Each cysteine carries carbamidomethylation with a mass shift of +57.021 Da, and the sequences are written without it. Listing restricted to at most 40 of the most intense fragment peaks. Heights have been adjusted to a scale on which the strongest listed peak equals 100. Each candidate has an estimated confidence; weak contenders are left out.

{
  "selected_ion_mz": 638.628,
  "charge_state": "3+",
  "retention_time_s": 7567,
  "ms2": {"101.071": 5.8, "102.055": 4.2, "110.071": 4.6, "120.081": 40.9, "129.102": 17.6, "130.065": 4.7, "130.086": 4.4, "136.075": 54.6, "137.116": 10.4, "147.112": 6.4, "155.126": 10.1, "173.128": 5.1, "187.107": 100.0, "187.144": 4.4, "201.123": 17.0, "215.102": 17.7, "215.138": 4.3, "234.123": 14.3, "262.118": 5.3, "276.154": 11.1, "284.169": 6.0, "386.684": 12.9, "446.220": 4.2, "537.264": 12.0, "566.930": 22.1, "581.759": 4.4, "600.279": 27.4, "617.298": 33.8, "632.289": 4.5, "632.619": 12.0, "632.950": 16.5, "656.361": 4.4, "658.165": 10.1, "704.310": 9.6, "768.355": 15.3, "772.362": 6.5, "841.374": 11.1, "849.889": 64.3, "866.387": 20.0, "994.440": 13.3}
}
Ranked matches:
1. DVYKEHFQDDVFNEK picked at isotope +1	fairly confident
Formula: C86H121N21O29; Explained intensity: 78%; Bond coverage: 10 of 14; Taxon: Homo sapiens; Precursor neutral mass: 1912.862 Da (M+1 peak); Order taken from the database: D1-V2, E5-H6, D10-V11, F12-N13
Labelled peaks: 187.107 (a2) | 849.889 (y13 2+) | 136.075 (imm. Y) | 120.081 (imm. F) | 566.930 (y13 3+) | 866.387 (y7) | 215.102 (b2) | 129.102 (y1-H2O) | 632.950 (p-NH3 3+ iso1) | 768.355 (y12 2+) | 234.123 (internal FN-CO) | 994.440 (y8) | 386.684 (b6 2+) | 632.619 (p-NH3 3+) | 537.264 (y4) | 841.374 (y13-NH3 2+) | 276.154 (y2) | 704.310 (y11 2+) | 772.362 (b6) | 147.112 (y1) | 101.071 (imm. Q) | 262.118 (internal FN) | 110.071 (imm. H) | 632.289 (p-H2O 3+) | 130.086 (y1-NH3) | 581.759 (b9 2+) | 102.055 (imm. E)

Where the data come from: Organism: Homo sapiens. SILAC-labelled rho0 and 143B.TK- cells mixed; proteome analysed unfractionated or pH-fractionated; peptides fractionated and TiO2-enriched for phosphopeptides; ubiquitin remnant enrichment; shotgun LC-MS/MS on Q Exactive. Experimental condition: material: cells; strain: 143B.TK- and its rho0 derivative (mixed); method: SILAC labelling, Q Exactive; silac mix: rho0 cells versus parental 143B.TK- cells; fraction: pH 4. The protein sample was treated with trypsin for digestion. The fragments were produced by HCD.